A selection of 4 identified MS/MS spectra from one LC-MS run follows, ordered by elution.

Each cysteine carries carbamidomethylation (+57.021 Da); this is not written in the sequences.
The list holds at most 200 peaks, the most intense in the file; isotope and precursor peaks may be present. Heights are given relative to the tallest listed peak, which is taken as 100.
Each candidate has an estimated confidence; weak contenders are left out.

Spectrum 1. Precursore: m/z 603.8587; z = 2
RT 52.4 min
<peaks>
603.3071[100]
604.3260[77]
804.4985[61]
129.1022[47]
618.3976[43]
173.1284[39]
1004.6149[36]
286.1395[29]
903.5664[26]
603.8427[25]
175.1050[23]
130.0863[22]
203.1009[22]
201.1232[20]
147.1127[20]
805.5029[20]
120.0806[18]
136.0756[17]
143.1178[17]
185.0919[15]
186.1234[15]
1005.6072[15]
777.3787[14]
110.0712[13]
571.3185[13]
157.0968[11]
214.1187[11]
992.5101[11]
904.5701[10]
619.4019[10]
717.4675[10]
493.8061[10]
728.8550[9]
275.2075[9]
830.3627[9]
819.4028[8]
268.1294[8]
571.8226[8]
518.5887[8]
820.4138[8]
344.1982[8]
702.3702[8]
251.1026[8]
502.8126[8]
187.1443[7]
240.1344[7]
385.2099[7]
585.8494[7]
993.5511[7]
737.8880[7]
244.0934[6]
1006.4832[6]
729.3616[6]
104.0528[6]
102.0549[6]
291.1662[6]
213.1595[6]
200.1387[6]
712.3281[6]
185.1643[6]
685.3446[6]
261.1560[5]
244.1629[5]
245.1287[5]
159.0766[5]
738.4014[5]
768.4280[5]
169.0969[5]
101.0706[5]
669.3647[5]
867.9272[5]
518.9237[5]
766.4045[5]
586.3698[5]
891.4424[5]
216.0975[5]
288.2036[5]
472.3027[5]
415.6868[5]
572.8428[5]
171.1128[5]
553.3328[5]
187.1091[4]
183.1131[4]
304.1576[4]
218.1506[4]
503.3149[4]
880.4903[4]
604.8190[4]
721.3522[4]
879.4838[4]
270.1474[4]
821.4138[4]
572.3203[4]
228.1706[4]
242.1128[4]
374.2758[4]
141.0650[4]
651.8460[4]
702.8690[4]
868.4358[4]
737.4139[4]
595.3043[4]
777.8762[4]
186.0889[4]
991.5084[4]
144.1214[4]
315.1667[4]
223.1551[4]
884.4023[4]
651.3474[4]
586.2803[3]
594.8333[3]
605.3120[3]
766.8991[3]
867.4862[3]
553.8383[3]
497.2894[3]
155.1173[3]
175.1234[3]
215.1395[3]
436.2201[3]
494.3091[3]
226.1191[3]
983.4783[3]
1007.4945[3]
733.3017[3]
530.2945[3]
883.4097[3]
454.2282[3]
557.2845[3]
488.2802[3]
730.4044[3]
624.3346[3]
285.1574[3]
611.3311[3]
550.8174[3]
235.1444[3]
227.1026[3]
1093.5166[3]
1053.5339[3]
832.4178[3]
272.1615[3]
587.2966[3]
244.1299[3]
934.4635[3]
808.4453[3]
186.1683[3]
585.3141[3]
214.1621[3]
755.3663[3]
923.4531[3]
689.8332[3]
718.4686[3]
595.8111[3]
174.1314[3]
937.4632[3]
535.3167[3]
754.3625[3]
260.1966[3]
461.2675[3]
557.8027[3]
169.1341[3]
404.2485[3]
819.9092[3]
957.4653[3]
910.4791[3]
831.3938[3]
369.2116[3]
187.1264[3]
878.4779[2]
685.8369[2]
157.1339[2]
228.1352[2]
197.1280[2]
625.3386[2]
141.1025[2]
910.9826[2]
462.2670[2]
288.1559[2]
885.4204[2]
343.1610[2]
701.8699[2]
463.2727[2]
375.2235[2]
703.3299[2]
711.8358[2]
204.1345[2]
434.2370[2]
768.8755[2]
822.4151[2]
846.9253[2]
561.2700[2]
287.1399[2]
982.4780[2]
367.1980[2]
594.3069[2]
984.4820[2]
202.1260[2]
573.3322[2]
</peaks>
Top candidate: TTTVSVPFVKK (prob. 0.99)
Matched intensity: 33%; Neutral mass: 1205.703 Da; Residues the ladder does not order: P7-F8
Fragment matches:
* 804.4985 = y7
* 129.1022 = y1-H2O
* 618.3976 = y5
* 1004.6149 = y9
* 286.1395 = b3-H2O
* 903.5664 = y8
* 175.1050 = a2
* 130.0863 = y1-NH3
* 203.1009 = b2
* 147.1127 = y1
* 805.5029 = y7 M+1
* 120.0806 = imm(F)
* 185.0919 = b2-H2O
* 904.5701 = y8 M+1
* 619.4019 = y5 M+1
* 717.4675 = y6
* 493.8061 = y9-H2O^2+
* 275.2075 = y2
* 344.1982 = int VPF
* 502.8126 = y9^2+
* 385.2099 = b4-H2O
* 553.3328 = y10^2+
* 503.3149 = y9^2+ M+1
* 270.1474 = int TVS-H2O
* 374.2758 = y3
* 553.8383 = y10^2+ M+1
* 494.3091 = y9-H2O^2+ M+1
* 718.4686 = y6 M+1
* 288.1559 = int TVS
* 287.1399 = b3-H2O M+1

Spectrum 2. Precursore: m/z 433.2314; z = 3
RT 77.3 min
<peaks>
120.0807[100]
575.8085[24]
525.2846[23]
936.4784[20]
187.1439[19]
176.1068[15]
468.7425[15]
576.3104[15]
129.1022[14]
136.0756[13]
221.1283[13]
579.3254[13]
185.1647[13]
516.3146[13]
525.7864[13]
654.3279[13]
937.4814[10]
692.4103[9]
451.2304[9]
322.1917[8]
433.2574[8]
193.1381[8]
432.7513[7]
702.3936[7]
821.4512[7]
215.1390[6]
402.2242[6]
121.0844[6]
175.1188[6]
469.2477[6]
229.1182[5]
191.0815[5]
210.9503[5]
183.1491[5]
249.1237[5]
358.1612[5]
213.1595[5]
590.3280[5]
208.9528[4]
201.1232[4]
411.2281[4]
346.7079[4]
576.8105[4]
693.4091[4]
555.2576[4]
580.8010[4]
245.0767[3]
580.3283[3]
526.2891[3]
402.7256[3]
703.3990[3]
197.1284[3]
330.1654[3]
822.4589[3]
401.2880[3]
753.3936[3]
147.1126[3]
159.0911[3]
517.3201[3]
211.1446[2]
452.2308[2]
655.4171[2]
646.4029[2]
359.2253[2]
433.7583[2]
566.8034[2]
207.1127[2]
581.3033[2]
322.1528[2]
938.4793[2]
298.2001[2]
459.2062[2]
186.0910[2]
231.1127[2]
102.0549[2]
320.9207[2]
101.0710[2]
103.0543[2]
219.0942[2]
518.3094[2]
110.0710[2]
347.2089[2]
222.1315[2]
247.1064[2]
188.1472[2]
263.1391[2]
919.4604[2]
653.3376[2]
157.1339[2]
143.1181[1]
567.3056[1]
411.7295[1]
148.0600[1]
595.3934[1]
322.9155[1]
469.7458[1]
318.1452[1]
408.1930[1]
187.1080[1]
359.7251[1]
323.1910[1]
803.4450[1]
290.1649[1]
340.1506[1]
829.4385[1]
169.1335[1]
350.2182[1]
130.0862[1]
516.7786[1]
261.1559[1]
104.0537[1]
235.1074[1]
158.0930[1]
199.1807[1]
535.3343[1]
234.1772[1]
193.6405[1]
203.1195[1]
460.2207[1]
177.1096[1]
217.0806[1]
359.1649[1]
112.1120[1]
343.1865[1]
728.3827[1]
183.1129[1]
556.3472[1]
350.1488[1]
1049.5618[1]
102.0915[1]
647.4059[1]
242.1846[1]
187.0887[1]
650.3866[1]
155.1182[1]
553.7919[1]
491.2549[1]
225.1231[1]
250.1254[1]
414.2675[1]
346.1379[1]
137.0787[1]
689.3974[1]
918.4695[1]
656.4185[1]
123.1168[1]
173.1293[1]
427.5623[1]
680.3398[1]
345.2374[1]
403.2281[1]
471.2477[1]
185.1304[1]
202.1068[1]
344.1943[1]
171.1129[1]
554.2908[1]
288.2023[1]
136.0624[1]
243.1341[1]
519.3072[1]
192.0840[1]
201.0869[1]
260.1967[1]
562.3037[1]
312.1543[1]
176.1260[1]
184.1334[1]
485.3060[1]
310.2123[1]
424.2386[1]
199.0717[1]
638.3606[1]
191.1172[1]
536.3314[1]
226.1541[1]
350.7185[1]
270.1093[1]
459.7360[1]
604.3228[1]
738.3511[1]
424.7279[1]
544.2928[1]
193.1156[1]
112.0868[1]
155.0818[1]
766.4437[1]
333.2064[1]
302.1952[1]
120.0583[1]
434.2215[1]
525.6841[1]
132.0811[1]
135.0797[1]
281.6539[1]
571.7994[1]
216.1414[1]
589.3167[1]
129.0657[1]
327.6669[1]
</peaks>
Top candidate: FTLDELKEFR (prob. 0.99)
Matched intensity: 59%; Neutral mass: 1296.672 Da; Residues the ladder does not order: E8-F9
Fragment matches:
* 120.0807 = imm(F)
* 575.8085 = y9^2+
* 525.2846 = y8^2+
* 936.4784 = y7
* 187.1439 = int TL-CO
* 468.7425 = y7^2+
* 576.3104 = y9^2+ M+1
* 221.1283 = a2
* 579.3254 = y4
* 525.7864 = y8^2+ M+1
* 937.4814 = y7 M+1
* 692.4103 = y5
* 451.2304 = y3
* 821.4512 = y6
* 215.1390 = int TL
* 402.2242 = y6-H2O^2+
* 121.0844 = imm(F) M+1
* 175.1188 = y1
* 469.2477 = y7^2+ M+1
* 229.1182 = int LD
* 249.1237 = b2
* 358.1612 = int LDE
* 201.1232 = int LD-CO
* 411.2281 = y6^2+
* 346.7079 = y5^2+
* 576.8105 = y9^2+ M+2
* 693.4091 = y5 M+1
* 245.0767 = int DE
* 580.3283 = y4 M+1
* 526.2891 = y8^2+ M+2
* 402.7256 = y6-H2O^2+ M+1
* 197.1284 = int TL-H2O
* 330.1654 = int TLD
* 822.4589 = y6 M+1
* 452.2308 = y3 M+1
* 566.8034 = y9-H2O^2+
* 938.4793 = y7 M+2
* 459.2062 = int TLDE
* 231.1127 = b2-H2O
* 102.0549 = imm(E)
* 347.2089 = y5^2+ M+1
* 222.1315 = a2 M+1
* 188.1472 = int TL-CO M+1
* 567.3056 = y9-H2O^2+ M+1
* 411.7295 = y6^2+ M+1
* 469.7458 = y7^2+ M+2
* 803.4450 = y6-H2O
* 290.1649 = y4^2+
* 340.1506 = int LDE-H2O
* 829.4385 = b7-H2O
* 158.0930 = y1-NH3
* 217.0806 = int DE-CO
* 359.1649 = int LDE M+1
* 1049.5618 = y8
* 242.1846 = int LK
* 225.1231 = int EL-H2O
* 250.1254 = b2 M+1
* 918.4695 = y7-H2O
* 403.2281 = y6-H2O^2+ M+2
* 471.2477 = int LDEL
* 344.1943 = b3-H2O
* 243.1341 = int EL
* 562.3037 = y4-NH3
* 312.1543 = int TLD-H2O
* 459.7360 = y7-H2O^2+
* 112.0868 = imm(R-NH3)
* 281.6539 = y4-NH3^2+
* 216.1414 = int TL M+1
Likely interfering peptide: LVVFM[Oxidation]NK/2 at m/z 433.74, with y1 147.1126, b2 213.1595, y2 261.1559, y3 408.1930, y4 555.2576, y5 654.3279, y6 753.3936

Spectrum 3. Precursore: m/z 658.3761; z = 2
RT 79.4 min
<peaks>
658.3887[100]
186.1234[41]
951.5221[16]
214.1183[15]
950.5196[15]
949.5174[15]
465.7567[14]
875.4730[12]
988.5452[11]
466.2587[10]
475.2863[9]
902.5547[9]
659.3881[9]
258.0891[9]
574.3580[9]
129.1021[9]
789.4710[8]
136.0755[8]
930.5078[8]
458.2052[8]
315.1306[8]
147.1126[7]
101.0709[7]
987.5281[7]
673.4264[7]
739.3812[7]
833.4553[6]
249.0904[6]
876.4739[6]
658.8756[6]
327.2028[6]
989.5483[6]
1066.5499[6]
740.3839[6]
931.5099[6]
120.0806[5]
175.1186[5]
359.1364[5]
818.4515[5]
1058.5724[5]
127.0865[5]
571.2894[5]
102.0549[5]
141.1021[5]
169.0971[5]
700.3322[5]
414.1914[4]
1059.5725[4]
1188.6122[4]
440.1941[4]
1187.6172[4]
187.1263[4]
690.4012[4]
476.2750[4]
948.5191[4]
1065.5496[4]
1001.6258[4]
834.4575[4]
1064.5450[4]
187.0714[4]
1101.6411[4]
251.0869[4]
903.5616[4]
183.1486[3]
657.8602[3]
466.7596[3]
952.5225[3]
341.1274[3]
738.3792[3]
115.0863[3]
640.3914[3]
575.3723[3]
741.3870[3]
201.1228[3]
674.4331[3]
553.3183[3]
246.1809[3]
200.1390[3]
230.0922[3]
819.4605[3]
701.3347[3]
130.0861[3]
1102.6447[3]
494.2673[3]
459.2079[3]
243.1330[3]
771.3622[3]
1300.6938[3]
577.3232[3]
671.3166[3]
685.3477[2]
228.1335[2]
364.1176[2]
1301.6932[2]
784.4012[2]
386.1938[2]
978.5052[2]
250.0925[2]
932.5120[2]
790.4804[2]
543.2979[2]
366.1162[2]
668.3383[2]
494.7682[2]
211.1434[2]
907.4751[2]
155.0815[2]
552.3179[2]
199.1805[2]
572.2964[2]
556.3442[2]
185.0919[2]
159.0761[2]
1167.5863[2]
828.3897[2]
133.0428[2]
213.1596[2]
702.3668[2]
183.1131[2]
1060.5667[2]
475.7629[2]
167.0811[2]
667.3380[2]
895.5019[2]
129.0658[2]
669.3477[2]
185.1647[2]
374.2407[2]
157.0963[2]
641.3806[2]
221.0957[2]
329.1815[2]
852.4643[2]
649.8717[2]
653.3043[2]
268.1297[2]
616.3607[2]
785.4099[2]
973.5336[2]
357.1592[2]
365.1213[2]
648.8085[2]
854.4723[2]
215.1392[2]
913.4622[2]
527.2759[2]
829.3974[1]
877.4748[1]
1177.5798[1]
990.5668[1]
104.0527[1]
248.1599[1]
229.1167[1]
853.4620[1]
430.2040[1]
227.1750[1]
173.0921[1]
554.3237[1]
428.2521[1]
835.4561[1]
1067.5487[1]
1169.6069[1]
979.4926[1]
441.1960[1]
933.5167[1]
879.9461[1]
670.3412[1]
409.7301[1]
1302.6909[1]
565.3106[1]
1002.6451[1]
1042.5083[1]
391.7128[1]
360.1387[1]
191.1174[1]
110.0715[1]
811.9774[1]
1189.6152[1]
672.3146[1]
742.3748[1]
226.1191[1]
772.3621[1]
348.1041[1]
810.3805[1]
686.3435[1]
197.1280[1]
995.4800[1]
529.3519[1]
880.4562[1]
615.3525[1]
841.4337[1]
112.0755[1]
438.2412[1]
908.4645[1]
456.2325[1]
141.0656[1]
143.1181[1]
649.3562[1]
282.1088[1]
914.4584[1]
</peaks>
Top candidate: GEQVIVLTDLTK (prob. 0.90)
Matched intensity: 12%; Neutral mass: 1314.738 Da; Residues the ladder does not order: G1-E2, D9-L10
Fragment matches:
* 902.5547 = y8
* 129.1021 = y1-H2O
* 789.4710 = y7
* 315.1306 = b3
* 147.1126 = y1
* 101.0709 = imm(Q)
* 102.0549 = imm(E)
* 414.1914 = b4
* 690.4012 = y6
* 476.2750 = y4
* 1001.6258 = y9
* 187.0714 = b2
* 903.5616 = y8 M+1
* 130.0861 = y1-NH3
* 577.3232 = y5
* 790.4804 = y7 M+1
* 556.3442 = y10-H2O^2+
* 159.0761 = a2
* 649.8717 = precursor-NH3^2+
* 527.2759 = b5
* 248.1599 = y2
Likely interfering peptide: NVPCTVIEAGPCVVTQVK/3 at m/z 657.67, with b2 214.1183, y2 246.1809, y3 374.2407, y4 475.2863, y5 574.3580, b6 671.3166, y6 673.4264, b7 784.4012, y7 833.4553, y8 930.5078, y9 987.5281, y10 1058.5724, y12 1300.6938

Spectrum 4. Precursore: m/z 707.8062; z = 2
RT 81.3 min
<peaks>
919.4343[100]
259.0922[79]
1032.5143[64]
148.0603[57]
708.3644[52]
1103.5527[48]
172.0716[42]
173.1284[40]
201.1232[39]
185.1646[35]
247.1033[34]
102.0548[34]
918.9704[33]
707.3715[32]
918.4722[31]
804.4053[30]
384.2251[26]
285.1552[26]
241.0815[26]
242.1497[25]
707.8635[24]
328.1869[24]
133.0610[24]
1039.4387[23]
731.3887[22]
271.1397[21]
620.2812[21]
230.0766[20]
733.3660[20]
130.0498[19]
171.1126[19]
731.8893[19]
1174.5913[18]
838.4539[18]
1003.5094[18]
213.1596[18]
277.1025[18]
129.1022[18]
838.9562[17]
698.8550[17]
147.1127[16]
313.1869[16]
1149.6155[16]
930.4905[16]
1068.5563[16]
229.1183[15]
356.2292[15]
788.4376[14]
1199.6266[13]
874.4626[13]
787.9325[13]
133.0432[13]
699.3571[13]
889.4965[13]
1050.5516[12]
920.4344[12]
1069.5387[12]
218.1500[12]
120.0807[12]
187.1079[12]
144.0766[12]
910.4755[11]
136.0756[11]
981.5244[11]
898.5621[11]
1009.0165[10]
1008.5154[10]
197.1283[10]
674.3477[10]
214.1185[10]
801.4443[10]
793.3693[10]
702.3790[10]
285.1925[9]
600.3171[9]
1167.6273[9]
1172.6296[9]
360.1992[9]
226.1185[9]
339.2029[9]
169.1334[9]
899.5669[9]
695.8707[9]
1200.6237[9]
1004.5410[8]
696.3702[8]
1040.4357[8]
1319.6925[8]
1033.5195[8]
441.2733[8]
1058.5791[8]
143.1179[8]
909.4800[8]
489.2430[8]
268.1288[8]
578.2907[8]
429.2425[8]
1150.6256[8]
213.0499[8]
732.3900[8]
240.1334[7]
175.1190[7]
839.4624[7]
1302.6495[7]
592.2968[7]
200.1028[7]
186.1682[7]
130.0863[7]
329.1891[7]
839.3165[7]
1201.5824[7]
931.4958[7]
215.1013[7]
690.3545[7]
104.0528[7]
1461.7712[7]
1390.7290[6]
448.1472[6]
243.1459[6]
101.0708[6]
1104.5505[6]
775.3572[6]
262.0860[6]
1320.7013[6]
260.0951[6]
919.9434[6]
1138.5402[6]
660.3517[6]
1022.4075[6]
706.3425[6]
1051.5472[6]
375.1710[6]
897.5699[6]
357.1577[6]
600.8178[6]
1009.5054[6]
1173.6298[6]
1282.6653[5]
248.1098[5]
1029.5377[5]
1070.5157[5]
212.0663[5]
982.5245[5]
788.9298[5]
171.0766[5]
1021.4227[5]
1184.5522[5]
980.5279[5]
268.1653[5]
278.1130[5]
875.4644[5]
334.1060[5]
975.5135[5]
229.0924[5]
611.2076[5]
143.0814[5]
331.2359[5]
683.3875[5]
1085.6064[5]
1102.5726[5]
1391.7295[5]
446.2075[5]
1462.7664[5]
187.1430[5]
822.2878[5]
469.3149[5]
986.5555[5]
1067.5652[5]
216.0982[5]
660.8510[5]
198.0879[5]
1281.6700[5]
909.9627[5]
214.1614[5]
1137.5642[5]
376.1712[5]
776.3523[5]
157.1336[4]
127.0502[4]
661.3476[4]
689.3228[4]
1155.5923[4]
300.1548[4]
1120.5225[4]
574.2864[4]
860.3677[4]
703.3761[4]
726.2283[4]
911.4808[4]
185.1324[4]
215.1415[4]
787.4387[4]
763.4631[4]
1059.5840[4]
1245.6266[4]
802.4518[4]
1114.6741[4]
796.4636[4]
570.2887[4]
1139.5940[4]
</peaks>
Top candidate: TVLDYNSMDVEE (prob. 0.99)
Matched intensity: 16%; Neutral mass: 1413.598 Da; Residues the ladder does not order: T1-V2, L3-Y5, N6-S7, M8-D9
Fragment matches:
* 259.0922 = y2-H2O
* 148.0603 = y1
* 173.1284 = a2
* 201.1232 = b2
* 102.0548 = imm(E)
* 1039.4387 = b9
* 130.0498 = y1-H2O
* 277.1025 = y2
* 136.0756 = imm(Y)
* 793.3693 = b7
* 1040.4357 = b9 M+1
* 592.2968 = b5
* 104.0528 = imm(M)
* 775.3572 = b7-H2O
* 260.0951 = y2-H2O M+1
* 1022.4075 = b9-NH3
* 1021.4227 = b9-H2O
* 574.2864 = b5-H2O
Likely interfering peptide: LGAAAIDAIMEGQR/2 at m/z 708.37, with b2 171.1126, y1 175.1190, b3 242.1497, b4 313.1869, y3 360.1992, b5 384.2251, y4 489.2430, y5 620.2812, y6 733.3660, y7 804.4053, y8 919.4343, y9 1032.5143, y10 1103.5527, y11 1174.5913, y12 1245.6266, y13 1302.6495

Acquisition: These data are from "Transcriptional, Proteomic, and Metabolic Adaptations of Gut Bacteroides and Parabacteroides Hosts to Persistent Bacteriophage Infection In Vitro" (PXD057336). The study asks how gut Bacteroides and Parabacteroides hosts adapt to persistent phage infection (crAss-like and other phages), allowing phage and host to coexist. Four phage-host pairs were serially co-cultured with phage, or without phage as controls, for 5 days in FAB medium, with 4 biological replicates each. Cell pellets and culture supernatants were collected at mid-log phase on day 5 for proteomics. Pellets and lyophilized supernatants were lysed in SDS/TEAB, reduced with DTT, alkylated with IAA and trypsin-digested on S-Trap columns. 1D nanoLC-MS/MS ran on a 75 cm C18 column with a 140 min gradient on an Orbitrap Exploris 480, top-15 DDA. Enzyme used for proteolysis: trypsin. The instrument in this experiment was Orbitrap Exploris 480; ions were fragmented by HCD.